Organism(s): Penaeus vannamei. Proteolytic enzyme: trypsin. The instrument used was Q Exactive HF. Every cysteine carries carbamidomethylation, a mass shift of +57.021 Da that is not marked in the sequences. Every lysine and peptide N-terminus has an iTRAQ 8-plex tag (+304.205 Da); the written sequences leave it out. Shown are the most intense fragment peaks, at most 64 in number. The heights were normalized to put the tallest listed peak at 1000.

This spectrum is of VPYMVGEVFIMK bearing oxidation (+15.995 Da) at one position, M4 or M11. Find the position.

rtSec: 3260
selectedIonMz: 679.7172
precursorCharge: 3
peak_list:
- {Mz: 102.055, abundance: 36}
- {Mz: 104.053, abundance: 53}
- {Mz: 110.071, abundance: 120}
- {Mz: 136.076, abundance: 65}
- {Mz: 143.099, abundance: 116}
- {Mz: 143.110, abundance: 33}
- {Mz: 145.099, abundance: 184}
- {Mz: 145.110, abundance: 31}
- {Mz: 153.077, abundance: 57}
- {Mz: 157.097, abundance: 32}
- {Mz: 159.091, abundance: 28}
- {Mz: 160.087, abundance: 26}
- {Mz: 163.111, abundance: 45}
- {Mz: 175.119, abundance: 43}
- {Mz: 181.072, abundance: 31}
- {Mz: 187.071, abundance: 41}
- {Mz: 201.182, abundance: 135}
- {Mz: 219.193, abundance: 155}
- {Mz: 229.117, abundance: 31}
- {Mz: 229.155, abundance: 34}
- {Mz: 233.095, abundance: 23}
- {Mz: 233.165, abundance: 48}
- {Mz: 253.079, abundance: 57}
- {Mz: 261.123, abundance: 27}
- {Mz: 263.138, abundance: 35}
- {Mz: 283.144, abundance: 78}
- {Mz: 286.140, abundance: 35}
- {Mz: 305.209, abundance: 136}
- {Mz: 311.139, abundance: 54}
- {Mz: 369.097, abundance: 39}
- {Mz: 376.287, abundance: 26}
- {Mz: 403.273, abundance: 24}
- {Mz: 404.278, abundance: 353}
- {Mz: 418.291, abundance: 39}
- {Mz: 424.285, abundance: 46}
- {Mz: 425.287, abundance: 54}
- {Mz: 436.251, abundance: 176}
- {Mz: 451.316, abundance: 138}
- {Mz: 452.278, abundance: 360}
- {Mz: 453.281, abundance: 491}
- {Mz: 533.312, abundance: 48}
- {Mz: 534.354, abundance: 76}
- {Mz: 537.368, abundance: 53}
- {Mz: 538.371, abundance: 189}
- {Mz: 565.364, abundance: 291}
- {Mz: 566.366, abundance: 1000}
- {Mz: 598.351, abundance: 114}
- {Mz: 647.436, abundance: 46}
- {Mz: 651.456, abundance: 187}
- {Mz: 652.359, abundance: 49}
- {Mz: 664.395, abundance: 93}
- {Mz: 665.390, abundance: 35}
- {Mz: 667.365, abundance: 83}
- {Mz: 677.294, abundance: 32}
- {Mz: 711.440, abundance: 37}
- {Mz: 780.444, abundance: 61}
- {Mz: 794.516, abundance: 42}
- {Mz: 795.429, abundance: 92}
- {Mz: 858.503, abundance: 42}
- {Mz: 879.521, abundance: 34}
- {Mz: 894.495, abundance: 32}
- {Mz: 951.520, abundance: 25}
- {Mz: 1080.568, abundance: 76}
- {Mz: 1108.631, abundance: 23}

Judged by y2 at 598.351, b4 at 795.429 and b7 at 1080.568, the fit is to M11 and not to M4. The modified site is M11, giving VPYMVGEVFIM[+15.9949]K.

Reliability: very high, 99%
Marked peaks:
102.055 → immonium E
104.053 → immonium M
136.076 → immonium Y
305.209 → cleaved tag
376.287 → a1
404.278 → b1
451.316 → y1
534.354 → y2-CH4SO
598.351 → y2
647.436 → y3-CH4SO
664.395 → b3
711.440 → y3
795.429 → b4
858.503 → y4
894.495 → b5
951.520 → b6
1080.568 → b7